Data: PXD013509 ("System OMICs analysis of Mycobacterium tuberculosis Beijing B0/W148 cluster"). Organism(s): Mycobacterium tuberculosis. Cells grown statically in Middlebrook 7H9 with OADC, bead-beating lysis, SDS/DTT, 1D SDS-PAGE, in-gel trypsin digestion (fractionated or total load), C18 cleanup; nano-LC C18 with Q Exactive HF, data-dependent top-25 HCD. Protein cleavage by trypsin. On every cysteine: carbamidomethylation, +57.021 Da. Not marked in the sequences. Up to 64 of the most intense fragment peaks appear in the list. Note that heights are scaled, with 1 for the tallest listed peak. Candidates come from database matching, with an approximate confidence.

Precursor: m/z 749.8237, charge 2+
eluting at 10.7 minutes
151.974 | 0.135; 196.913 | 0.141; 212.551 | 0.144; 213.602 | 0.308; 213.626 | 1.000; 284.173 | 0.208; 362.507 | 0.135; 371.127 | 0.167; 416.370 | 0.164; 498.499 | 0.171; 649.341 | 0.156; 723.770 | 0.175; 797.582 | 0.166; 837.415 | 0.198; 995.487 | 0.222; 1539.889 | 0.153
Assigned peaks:
y2 +HK	284.173
y7	837.415
y9 +GT	995.487
b4-H2O	371.127
Call: ESDGDGTTVESHHK
Probability correct: 0.60